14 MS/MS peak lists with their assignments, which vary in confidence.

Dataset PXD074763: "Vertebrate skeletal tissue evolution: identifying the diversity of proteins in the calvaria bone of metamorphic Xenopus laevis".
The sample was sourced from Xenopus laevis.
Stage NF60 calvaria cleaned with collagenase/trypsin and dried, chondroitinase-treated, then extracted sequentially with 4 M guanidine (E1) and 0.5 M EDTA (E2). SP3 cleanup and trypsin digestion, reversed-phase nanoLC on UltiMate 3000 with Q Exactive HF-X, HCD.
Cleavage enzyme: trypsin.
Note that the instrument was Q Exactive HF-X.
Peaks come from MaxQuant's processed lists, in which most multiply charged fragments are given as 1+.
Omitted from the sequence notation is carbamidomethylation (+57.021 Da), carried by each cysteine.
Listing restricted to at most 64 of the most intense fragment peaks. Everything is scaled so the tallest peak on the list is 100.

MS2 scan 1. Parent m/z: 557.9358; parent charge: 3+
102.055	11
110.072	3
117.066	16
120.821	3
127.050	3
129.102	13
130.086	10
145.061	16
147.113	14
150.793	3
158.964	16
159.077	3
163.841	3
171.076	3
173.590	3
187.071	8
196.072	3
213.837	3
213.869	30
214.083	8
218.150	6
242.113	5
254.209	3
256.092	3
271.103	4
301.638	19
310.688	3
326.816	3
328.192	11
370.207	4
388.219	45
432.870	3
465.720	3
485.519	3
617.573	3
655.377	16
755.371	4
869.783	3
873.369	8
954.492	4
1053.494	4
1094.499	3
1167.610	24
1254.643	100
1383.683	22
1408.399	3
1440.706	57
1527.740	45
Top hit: GSSGESGRP(ox)GEPGLP(ox)GAK 70%
Neutral mass: 1670.786 Da
Marked peaks:
102.055	11	imm. E
110.072	3	unassigned
117.066	16	a2
120.821	3	unassigned
127.050	3	b2-H2O
129.102	13	y1-H2O
130.086	10	y1-NH3
145.061	16	b2
147.113	14	y1
150.793	3	unassigned
158.964	16	unassigned
159.077	3	int GE-CO
163.841	3	unassigned
171.076	3	int P(ox)G
173.590	3	unassigned
187.071	8	int GE
196.072	3	unassigned
213.837	3	unassigned
213.869	30	unassigned
214.083	8	b3-H2O
218.150	6	y2
242.113	5	int P(ox)GA
254.209	3	unassigned
256.092	3	unassigned
271.103	4	b4-H2O
301.638	19	unassigned
310.688	3	unassigned
326.816	3	unassigned
328.192	11	y7²⁺
370.207	4	y4-H2O
388.219	45	y4
432.870	3	unassigned
465.720	3	unassigned
485.519	3	unassigned
617.573	3	unassigned
655.377	16	y7
755.371	4	y16-H2O²⁺
869.783	3	unassigned
873.369	8	unassigned
954.492	4	y10
1053.494	4	unassigned
1094.499	3	unassigned
1167.610	24	y12
1254.643	100	y13
1383.683	22	y14
1408.399	3	unassigned
1440.706	57	y15
1527.740	45	y16

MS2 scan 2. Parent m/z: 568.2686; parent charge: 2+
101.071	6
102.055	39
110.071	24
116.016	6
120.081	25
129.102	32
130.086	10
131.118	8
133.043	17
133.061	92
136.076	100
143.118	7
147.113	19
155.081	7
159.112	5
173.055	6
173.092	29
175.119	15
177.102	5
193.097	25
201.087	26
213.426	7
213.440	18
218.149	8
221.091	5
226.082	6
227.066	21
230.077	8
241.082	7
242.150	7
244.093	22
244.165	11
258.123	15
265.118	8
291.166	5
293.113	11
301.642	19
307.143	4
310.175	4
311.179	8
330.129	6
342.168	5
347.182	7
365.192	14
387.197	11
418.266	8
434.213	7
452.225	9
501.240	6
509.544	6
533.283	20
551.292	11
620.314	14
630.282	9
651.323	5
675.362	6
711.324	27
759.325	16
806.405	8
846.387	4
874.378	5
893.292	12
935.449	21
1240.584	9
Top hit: AEEMQESLAK 90%
Molecular formula: C46H78N12O19S; Matched intensity: 23%; Neutral mass: 1134.523 Da; Stretches of unproven order: A1-E2, Q5-E6, S7-L8
Marked peaks:
101.071	6	imm. Q
102.055	39	imm. E
110.071	24	unassigned
116.016	6	unassigned
120.081	25	unassigned
129.102	32	y1-H2O
130.086	10	y1-NH3
131.118	8	unassigned
133.043	17	unassigned
133.061	92	unassigned
136.076	100	unassigned
143.118	7	unassigned
147.113	19	y1
155.081	7	unassigned
159.112	5	unassigned
173.055	6	unassigned
173.092	29	a2
175.119	15	unassigned
177.102	5	unassigned
193.097	25	unassigned
201.087	26	b2
213.426	7	unassigned
213.440	18	unassigned
218.149	8	y2
221.091	5	unassigned
226.082	6	unassigned
227.066	21	unassigned
230.077	8	unassigned
241.082	7	unassigned
242.150	7	unassigned
244.093	22	unassigned
244.165	11	unassigned
258.123	15	unassigned
265.118	8	unassigned
291.166	5	unassigned
293.113	11	unassigned
301.642	19	unassigned
307.143	4	unassigned
310.175	4	unassigned
311.179	8	unassigned
330.129	6	b3
342.168	5	unassigned
347.182	7	unassigned
365.192	14	unassigned
387.197	11	unassigned
418.266	8	y4
434.213	7	unassigned
452.225	9	unassigned
501.240	6	unassigned
509.544	6	unassigned
533.283	20	unassigned
551.292	11	unassigned
620.314	14	unassigned
630.282	9	unassigned
651.323	5	unassigned
675.362	6	y6
711.324	27	unassigned
759.325	16	unassigned
806.405	8	y7
846.387	4	unassigned
874.378	5	unassigned
893.292	12	unassigned
935.449	21	y8
1240.584	9	unassigned

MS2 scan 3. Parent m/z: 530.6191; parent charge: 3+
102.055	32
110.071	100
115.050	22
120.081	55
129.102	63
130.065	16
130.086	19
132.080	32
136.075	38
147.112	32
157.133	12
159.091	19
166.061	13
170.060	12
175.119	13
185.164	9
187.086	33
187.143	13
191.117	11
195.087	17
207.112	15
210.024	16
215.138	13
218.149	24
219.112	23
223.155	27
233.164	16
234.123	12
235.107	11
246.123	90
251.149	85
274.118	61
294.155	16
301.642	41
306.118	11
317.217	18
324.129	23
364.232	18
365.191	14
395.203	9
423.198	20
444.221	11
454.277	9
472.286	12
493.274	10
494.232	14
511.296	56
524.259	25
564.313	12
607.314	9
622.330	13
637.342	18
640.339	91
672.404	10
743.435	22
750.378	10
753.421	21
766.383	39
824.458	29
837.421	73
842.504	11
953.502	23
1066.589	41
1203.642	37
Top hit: SWLHLEAIEGHVAK 99%
Molecular formula: C73H112N20O20; Matched intensity: 68%; Neutral mass: 1588.835 Da; Stretches of unproven order: S1-W2
Marked peaks:
102.055	32	imm. E
110.071	100	imm. H
115.050	22	unassigned
120.081	55	unassigned
129.102	63	y1-H2O
130.065	16	unassigned
130.086	19	y1-NH3
132.080	32	unassigned
136.075	38	unassigned
147.112	32	y1
157.133	12	unassigned
159.091	19	imm. W
166.061	13	unassigned
170.060	12	unassigned
175.119	13	unassigned
185.164	9	unassigned
187.086	33	unassigned
187.143	13	unassigned
191.117	11	unassigned
195.087	17	int GH
207.112	15	unassigned
210.024	16	unassigned
215.138	13	unassigned
218.149	24	y2
219.112	23	unassigned
223.155	27	int LH-CO
233.164	16	unassigned
234.123	12	unassigned
235.107	11	unassigned
246.123	90	a2
251.149	85	int LH
274.118	61	b2
294.155	16	int GHV
301.642	41	unassigned
306.118	11	int EGH-H2O
317.217	18	y3
324.129	23	int EGH
364.232	18	int LHL
365.191	14	int GHVA
395.203	9	unassigned
423.198	20	int EGHV
444.221	11	unassigned
454.277	9	y4
472.286	12	unassigned
493.274	10	int LHLE
494.232	14	unassigned
511.296	56	y5
524.259	25	b4
564.313	12	unassigned
607.314	9	unassigned
622.330	13	y6-H2O
637.342	18	b5
640.339	91	y6
672.404	10	unassigned
743.435	22	unassigned
750.378	10	unassigned
753.421	21	y7
766.383	39	b6
824.458	29	y8
837.421	73	b7
842.504	11	unassigned
953.502	23	y9
1066.589	41	y10
1203.642	37	y11

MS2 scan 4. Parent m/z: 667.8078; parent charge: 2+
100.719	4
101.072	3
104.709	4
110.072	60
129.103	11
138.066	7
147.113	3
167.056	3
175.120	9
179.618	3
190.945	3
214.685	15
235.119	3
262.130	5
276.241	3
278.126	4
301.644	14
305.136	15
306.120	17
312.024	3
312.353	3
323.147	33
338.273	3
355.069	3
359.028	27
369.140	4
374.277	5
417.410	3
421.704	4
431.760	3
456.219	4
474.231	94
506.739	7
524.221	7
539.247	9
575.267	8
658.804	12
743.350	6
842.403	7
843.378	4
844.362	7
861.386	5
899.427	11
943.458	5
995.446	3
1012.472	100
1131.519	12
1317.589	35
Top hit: QGHP(ox)GPVGDP(ox)GER 75%
Neutral mass: 1333.601 Da
Marked peaks:
100.719	4	unassigned
101.072	3	a1
104.709	4	unassigned
110.072	60	imm. H
129.103	11	unassigned
138.066	7	unassigned
147.113	3	unassigned
167.056	3	unassigned
175.120	9	y1
179.618	3	unassigned
190.945	3	unassigned
214.685	15	unassigned
235.119	3	unassigned
262.130	5	unassigned
276.241	3	unassigned
278.126	4	unassigned
301.644	14	unassigned
305.136	15	b3-H2O
306.120	17	b3-NH3
312.024	3	unassigned
312.353	3	unassigned
323.147	33	b3
338.273	3	unassigned
355.069	3	unassigned
359.028	27	unassigned
369.140	4	unassigned
374.277	5	unassigned
417.410	3	unassigned
421.704	4	y8²⁺
431.760	3	unassigned
456.219	4	y4-H2O
474.231	94	y4
506.739	7	y10²⁺
524.221	7	unassigned
539.247	9	int P(ox)GPVGD
575.267	8	y11²⁺
658.804	12	parent-H2O²⁺
743.350	6	unassigned
842.403	7	y8
843.378	4	b9-H2O
844.362	7	b9-NH3
861.386	5	b9
899.427	11	y9
943.458	5	unassigned
995.446	3	y10-NH3
1012.472	100	y10
1131.519	12	y11-H2O
1317.589	35	unassigned

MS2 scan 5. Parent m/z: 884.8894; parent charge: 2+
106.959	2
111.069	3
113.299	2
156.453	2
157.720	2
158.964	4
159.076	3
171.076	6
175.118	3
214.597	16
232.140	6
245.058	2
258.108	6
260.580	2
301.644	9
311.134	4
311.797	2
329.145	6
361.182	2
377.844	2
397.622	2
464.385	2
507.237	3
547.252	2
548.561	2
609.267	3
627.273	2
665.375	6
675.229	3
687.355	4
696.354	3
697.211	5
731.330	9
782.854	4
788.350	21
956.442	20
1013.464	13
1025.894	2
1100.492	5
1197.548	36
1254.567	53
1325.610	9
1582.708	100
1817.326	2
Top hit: GEP(ox)GSAGPSGPAGPSGEEGR 70%
Neutral mass: 1767.764 Da
Marked peaks:
106.959	2	unassigned
111.069	3	unassigned
113.299	2	unassigned
156.453	2	unassigned
157.720	2	unassigned
158.964	4	unassigned
159.076	3	a2
171.076	6	int P(ox)G
175.118	3	y1
214.597	16	unassigned
232.140	6	y2
245.058	2	unassigned
258.108	6	int P(ox)GS
260.580	2	unassigned
301.644	9	unassigned
311.134	4	unassigned
311.797	2	unassigned
329.145	6	int P(ox)GSA
361.182	2	y3
377.844	2	unassigned
397.622	2	unassigned
464.385	2	unassigned
507.237	3	y11²⁺
547.252	2	y5
548.561	2	unassigned
609.267	3	unassigned
627.273	2	unassigned
665.375	6	unassigned
675.229	3	unassigned
687.355	4	unassigned
696.354	3	unassigned
697.211	5	unassigned
731.330	9	y7
782.854	4	y18-H2O²⁺
788.350	21	y8
956.442	20	y10
1013.464	13	y11
1025.894	2	unassigned
1100.492	5	y12
1197.548	36	y13
1254.567	53	y14
1325.610	9	y15
1582.708	100	y18
1817.326	2	unassigned

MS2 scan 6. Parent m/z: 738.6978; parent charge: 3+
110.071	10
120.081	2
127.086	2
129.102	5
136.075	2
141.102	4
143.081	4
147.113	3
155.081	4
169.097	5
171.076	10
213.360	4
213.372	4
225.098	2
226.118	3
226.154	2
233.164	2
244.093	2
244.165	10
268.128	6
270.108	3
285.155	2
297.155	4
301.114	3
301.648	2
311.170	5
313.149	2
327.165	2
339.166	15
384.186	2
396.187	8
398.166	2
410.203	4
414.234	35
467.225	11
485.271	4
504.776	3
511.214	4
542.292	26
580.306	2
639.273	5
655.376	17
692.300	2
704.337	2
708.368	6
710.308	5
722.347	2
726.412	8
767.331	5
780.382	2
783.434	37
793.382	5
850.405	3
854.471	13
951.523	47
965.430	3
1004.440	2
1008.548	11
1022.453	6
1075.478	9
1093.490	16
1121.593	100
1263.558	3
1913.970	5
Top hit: GDAGPP(ox)GAAGPTGAP(ox)GPAGALGAP(ox)GPK 75%
Neutral mass: 2213.072 Da
Marked peaks:
110.071	10	unassigned
120.081	2	unassigned
127.086	2	int GP-CO
129.102	5	y1-H2O
136.075	2	unassigned
141.102	4	int PA-CO
143.081	4	int AA
147.113	3	y1
155.081	4	int GP
169.097	5	int PA
171.076	10	int P(ox)G
213.360	4	unassigned
213.372	4	unassigned
225.098	2	unassigned
226.118	3	int AGP
226.154	2	y2-H2O
233.164	2	unassigned
244.093	2	b3
244.165	10	y2
268.128	6	int GPP(ox)
270.108	3	unassigned
285.155	2	unassigned
297.155	4	int AAGP
301.114	3	b4
301.648	2	unassigned
311.170	5	unassigned
313.149	2	int P(ox)GAA
327.165	2	int AGPT
339.166	15	int AGPP(ox)
384.186	2	unassigned
396.187	8	int P(ox)GPAG
398.166	2	b5
410.203	4	int PP(ox)GAA
414.234	35	y4
467.225	11	int PP(ox)GAAG
485.271	4	y5
504.776	3	y12²⁺
511.214	4	b6
542.292	26	y6
580.306	2	unassigned
639.273	5	b8
655.376	17	y7
692.300	2	b9-H2O
704.337	2	unassigned
708.368	6	unassigned
710.308	5	b9
722.347	2	unassigned
726.412	8	y8
767.331	5	b10
780.382	2	unassigned
783.434	37	y9
793.382	5	unassigned
850.405	3	unassigned
854.471	13	y10
951.523	47	y11
965.430	3	b12
1004.440	2	b13-H2O
1008.548	11	y12
1022.453	6	b13
1075.478	9	b14-H2O
1093.490	16	b14
1121.593	100	y13
1263.558	3	b16
1913.970	5	y23

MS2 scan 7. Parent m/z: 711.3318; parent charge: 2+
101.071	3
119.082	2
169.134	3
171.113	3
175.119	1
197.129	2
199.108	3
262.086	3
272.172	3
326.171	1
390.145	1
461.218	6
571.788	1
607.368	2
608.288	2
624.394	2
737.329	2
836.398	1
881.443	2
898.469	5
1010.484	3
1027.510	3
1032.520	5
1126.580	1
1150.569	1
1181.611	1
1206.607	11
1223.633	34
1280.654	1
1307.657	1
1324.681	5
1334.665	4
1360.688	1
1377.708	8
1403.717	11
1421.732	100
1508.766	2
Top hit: TCQPVVEFPCGK 90%
Molecular formula: C61H96N16O19S2; Matched intensity: 10%; Neutral mass: 1420.649 Da; Stretches of unproven order: T1-C2, P4-V5, P9-K12
Marked peaks:
101.071	3	imm. Q
119.082	2	unassigned
169.134	3	unassigned
171.113	3	unassigned
175.119	1	unassigned
197.129	2	unassigned
199.108	3	unassigned
262.086	3	b2
272.172	3	unassigned
326.171	1	unassigned
390.145	1	b3
461.218	6	y4
571.788	1	y10-H2O²⁺
607.368	2	unassigned
608.288	2	y5
624.394	2	unassigned
737.329	2	y6
836.398	1	y7
881.443	2	unassigned
898.469	5	unassigned
1010.484	3	unassigned
1027.510	3	unassigned
1032.520	5	y9
1126.580	1	unassigned
1150.569	1	unassigned
1181.611	1	unassigned
1206.607	11	unassigned
1223.633	34	unassigned
1280.654	1	unassigned
1307.657	1	unassigned
1324.681	5	unassigned
1334.665	4	unassigned
1360.688	1	unassigned
1377.708	8	unassigned
1403.717	11	unassigned
1421.732	100	unassigned
1508.766	2	unassigned

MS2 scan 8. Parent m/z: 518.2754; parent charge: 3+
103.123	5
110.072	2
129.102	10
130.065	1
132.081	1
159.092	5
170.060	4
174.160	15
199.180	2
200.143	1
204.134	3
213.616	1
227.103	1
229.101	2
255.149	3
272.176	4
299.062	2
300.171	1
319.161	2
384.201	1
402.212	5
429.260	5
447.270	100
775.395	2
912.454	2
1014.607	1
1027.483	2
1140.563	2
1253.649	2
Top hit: WLILDHNQLTN(deam)GK 90%
Molecular formula: C70H109N19O21; Matched intensity: 20%; Neutral mass: 1551.804 Da; Stretches of unproven order: W1-L2, N7-T10, G12-K13
Marked peaks:
103.123	5	unassigned
110.072	2	imm. H
129.102	10	y1-H2O
130.065	1	unassigned
132.081	1	unassigned
159.092	5	imm. W
170.060	4	unassigned
174.160	15	unassigned
199.180	2	unassigned
200.143	1	unassigned
204.134	3	y2
213.616	1	unassigned
227.103	1	unassigned
229.101	2	unassigned
255.149	3	unassigned
272.176	4	a2
299.062	2	unassigned
300.171	1	b2
319.161	2	y3
384.201	1	unassigned
402.212	5	unassigned
429.260	5	unassigned
447.270	100	unassigned
775.395	2	y7
912.454	2	y8
1014.607	1	unassigned
1027.483	2	y9
1140.563	2	y10
1253.649	2	y11

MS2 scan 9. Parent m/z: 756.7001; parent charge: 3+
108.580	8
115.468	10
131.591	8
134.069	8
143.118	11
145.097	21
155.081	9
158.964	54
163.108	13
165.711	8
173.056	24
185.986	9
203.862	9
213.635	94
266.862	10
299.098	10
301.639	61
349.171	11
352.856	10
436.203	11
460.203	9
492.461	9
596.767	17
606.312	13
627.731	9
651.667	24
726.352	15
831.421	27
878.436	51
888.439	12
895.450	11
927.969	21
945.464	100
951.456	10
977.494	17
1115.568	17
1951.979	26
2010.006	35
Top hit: no confident match
Neutral mass: 2267.078 Da

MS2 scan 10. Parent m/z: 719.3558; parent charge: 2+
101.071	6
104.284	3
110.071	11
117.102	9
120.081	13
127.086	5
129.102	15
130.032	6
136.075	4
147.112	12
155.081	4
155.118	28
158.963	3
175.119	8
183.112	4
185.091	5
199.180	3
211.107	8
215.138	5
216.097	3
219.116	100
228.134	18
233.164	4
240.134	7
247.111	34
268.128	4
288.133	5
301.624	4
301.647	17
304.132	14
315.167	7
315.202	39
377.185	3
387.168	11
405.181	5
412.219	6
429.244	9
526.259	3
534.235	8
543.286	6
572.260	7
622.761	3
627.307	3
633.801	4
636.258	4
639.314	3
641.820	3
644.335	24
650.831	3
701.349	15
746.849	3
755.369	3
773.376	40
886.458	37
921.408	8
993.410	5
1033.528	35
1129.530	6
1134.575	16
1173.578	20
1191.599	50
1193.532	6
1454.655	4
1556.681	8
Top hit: M(ox)VGTFIETNNPAK 99%
Molecular formula: C62H100N16O21S; Matched intensity: 68%; Neutral mass: 1436.697 Da; Stretches of unproven order: M1-V2, P11-A12
Marked peaks:
101.071	6	unassigned
104.284	3	unassigned
110.071	11	unassigned
117.102	9	unassigned
120.081	13	imm. F
127.086	5	unassigned
129.102	15	y1-H2O
130.032	6	unassigned
136.075	4	unassigned
147.112	12	y1
155.081	4	unassigned
155.118	28	unassigned
158.963	3	unassigned
175.119	8	unassigned
183.112	4	b2-CH4SO
185.091	5	unassigned
199.180	3	unassigned
211.107	8	unassigned
215.138	5	unassigned
216.097	3	int TN
219.116	100	a2
228.134	18	unassigned
233.164	4	unassigned
240.134	7	b3-CH4SO
247.111	34	b2
268.128	4	unassigned
288.133	5	unassigned
301.624	4	unassigned
301.647	17	unassigned
304.132	14	b3
315.167	7	unassigned
315.202	39	y3
377.185	3	a4
387.168	11	b4-H2O
405.181	5	b4
412.219	6	y4-NH3
429.244	9	y4
526.259	3	y5-NH3
534.235	8	b5-H2O
543.286	6	y5
572.260	7	unassigned
622.761	3	unassigned
627.307	3	y6-NH3
633.801	4	unassigned
636.258	4	unassigned
639.314	3	unassigned
641.820	3	unassigned
644.335	24	y6
650.831	3	unassigned
701.349	15	unassigned
746.849	3	unassigned
755.369	3	y7-H2O
773.376	40	y7
886.458	37	y8
921.408	8	unassigned
993.410	5	unassigned
1033.528	35	y9
1129.530	6	unassigned
1134.575	16	y10
1173.578	20	y11-H2O
1191.599	50	y11
1193.532	6	unassigned
1454.655	4	unassigned
1556.681	8	unassigned

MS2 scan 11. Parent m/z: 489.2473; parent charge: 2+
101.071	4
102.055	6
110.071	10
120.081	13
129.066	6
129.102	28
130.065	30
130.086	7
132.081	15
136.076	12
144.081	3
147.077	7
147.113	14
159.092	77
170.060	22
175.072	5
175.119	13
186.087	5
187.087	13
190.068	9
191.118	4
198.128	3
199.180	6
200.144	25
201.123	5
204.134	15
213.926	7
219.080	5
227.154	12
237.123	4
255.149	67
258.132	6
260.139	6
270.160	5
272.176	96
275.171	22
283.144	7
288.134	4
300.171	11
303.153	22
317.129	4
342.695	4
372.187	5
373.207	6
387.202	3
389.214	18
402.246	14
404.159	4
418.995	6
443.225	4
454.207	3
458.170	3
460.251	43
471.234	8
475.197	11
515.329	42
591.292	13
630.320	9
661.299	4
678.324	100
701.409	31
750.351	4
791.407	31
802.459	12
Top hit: WLSMANAGK 99%
Molecular formula: C43H68N12O12S; Matched intensity: 52%; Neutral mass: 976.480 Da; Stretches of unproven order: none
Marked peaks:
101.071	4	int AG-CO
102.055	6	unassigned
110.071	10	unassigned
120.081	13	unassigned
129.066	6	int AG
129.102	28	y1-H2O
130.065	30	unassigned
130.086	7	y1-NH3
132.081	15	unassigned
136.076	12	unassigned
144.081	3	unassigned
147.077	7	unassigned
147.113	14	y1
159.092	77	imm. W
170.060	22	unassigned
175.072	5	unassigned
175.119	13	unassigned
186.087	5	int AN
187.087	13	unassigned
190.068	9	unassigned
191.118	4	unassigned
198.128	3	unassigned
199.180	6	unassigned
200.144	25	unassigned
201.123	5	int LS
204.134	15	y2
213.926	7	unassigned
219.080	5	int SM
227.154	12	unassigned
237.123	4	unassigned
255.149	67	unassigned
258.132	6	unassigned
260.139	6	unassigned
270.160	5	unassigned
272.176	96	a2
275.171	22	y3
283.144	7	unassigned
288.134	4	unassigned
300.171	11	b2
303.153	22	unassigned
317.129	4	int MAN
342.695	4	unassigned
372.187	5	y4-NH3
373.207	6	unassigned
387.202	3	b3
389.214	18	y4
402.246	14	unassigned
404.159	4	int SMAN
418.995	6	unassigned
443.225	4	y5-NH3
454.207	3	unassigned
458.170	3	unassigned
460.251	43	y5
471.234	8	unassigned
475.197	11	unassigned
515.329	42	unassigned
591.292	13	y6
630.320	9	unassigned
661.299	4	y7-NH3
678.324	100	y7
701.409	31	unassigned
750.351	4	unassigned
791.407	31	y8
802.459	12	unassigned

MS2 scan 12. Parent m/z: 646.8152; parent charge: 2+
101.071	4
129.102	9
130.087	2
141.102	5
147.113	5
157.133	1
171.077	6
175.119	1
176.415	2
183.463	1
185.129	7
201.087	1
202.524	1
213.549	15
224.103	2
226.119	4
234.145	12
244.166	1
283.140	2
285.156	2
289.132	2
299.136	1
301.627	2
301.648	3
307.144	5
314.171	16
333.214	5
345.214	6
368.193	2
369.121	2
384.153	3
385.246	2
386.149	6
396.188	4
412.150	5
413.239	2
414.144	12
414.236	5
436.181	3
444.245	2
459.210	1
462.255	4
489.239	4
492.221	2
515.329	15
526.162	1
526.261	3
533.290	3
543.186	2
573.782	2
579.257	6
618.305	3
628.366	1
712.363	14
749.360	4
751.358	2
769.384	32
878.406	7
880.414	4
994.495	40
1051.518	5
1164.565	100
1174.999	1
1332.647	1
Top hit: GAP(ox)GPQGPGGSP(ox)GPK 75%
Neutral mass: 1291.616 Da
Marked peaks:
101.071	4	a2
129.102	9	y1-H2O
130.087	2	y1-NH3
141.102	5	unassigned
147.113	5	y1
157.133	1	unassigned
171.077	6	int P(ox)G
175.119	1	unassigned
176.415	2	unassigned
183.463	1	unassigned
185.129	7	unassigned
201.087	1	int SP(ox)
202.524	1	unassigned
213.549	15	unassigned
224.103	2	b3-H2O
226.119	4	int PQ
234.145	12	unassigned
244.166	1	y2
283.140	2	int GPQ
285.156	2	unassigned
289.132	2	unassigned
299.136	1	b4
301.627	2	unassigned
301.648	3	unassigned
307.144	5	unassigned
314.171	16	unassigned
333.214	5	unassigned
345.214	6	unassigned
368.193	2	a5
369.121	2	unassigned
384.153	3	unassigned
385.246	2	unassigned
386.149	6	unassigned
396.188	4	b5
412.150	5	unassigned
413.239	2	unassigned
414.144	12	unassigned
414.236	5	y4
436.181	3	unassigned
444.245	2	unassigned
459.210	1	unassigned
462.255	4	unassigned
489.239	4	y11-NH3²⁺
492.221	2	unassigned
515.329	15	unassigned
526.162	1	unassigned
526.261	3	y12²⁺
533.290	3	unassigned
543.186	2	unassigned
573.782	2	y13-H2O²⁺
579.257	6	unassigned
618.305	3	y14²⁺
628.366	1	unassigned
712.363	14	y8
749.360	4	unassigned
751.358	2	unassigned
769.384	32	y9
878.406	7	unassigned
880.414	4	y10-NH3
994.495	40	y11
1051.518	5	y12
1164.565	100	y13
1174.999	1	unassigned
1332.647	1	unassigned

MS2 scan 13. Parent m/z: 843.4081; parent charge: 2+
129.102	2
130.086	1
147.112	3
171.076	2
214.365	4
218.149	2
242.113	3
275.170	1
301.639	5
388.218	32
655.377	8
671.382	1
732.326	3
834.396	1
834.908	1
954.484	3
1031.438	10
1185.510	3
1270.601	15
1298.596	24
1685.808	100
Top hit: GSTGESGRP(ox)GEPGLP(ox)GAK 40%
Neutral mass: 1684.802 Da
Marked peaks:
129.102	2	y1-H2O
130.086	1	y1-NH3
147.112	3	y1
171.076	2	int P(ox)G
214.365	4	unassigned
218.149	2	y2
242.113	3	int P(ox)GA
275.170	1	y3
301.639	5	unassigned
388.218	32	y4
655.377	8	y7
671.382	1	unassigned
732.326	3	b8
834.396	1	parent-H2O²⁺
834.908	1	unassigned
954.484	3	y10
1031.438	10	b11
1185.510	3	b13
1270.601	15	a14
1298.596	24	b14
1685.808	100	parent

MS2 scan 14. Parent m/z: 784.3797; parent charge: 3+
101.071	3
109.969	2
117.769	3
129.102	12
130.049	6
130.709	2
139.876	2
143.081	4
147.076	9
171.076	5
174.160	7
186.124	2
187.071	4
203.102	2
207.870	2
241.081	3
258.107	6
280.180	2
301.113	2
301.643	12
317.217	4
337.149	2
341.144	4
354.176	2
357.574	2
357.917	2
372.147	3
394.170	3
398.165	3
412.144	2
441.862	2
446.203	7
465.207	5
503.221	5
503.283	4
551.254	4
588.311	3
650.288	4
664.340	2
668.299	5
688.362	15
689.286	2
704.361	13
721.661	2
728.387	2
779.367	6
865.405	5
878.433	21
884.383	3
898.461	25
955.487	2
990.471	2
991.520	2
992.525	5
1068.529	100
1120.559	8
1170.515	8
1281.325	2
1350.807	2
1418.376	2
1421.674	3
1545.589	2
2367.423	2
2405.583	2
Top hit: GEQGPAGAP(ox)GFQGLP(ox)GP(ox)GGPAGELGK 40%
Neutral mass: 2350.117 Da
Marked peaks:
101.071	3	imm. Q
109.969	2	unassigned
117.769	3	unassigned
129.102	12	y1-H2O
130.049	6	unassigned
130.709	2	unassigned
139.876	2	unassigned
143.081	4	int P(ox)G-CO
147.076	9	unassigned
171.076	5	int P(ox)G
174.160	7	unassigned
186.124	2	y2-H2O
187.071	4	b2
203.102	2	unassigned
207.870	2	unassigned
241.081	3	unassigned
258.107	6	int EQ
280.180	2	unassigned
301.113	2	unassigned
301.643	12	unassigned
317.217	4	y3
337.149	2	unassigned
341.144	4	int P(ox)GP(ox)G
354.176	2	int QGPA
357.574	2	unassigned
357.917	2	unassigned
372.147	3	b4
394.170	3	unassigned
398.165	3	int P(ox)GP(ox)GG
412.144	2	unassigned
441.862	2	unassigned
446.203	7	int P(ox)GFQ
465.207	5	unassigned
503.221	5	int P(ox)GFQG
503.283	4	y5
551.254	4	unassigned
588.311	3	unassigned
650.288	4	b8-H2O
664.340	2	unassigned
668.299	5	b8
688.362	15	unassigned
689.286	2	unassigned
704.361	13	unassigned
721.661	2	unassigned
728.387	2	y8
779.367	6	unassigned
865.405	5	unassigned
878.433	21	unassigned
884.383	3	unassigned
898.461	25	y10
955.487	2	y11
990.471	2	unassigned
991.520	2	unassigned
992.525	5	unassigned
1068.529	100	y12
1120.559	8	unassigned
1170.515	8	b13
1281.325	2	unassigned
1350.807	2	unassigned
1418.376	2	unassigned
1421.674	3	unassigned
1545.589	2	unassigned
2367.423	2	unassigned
2405.583	2	unassigned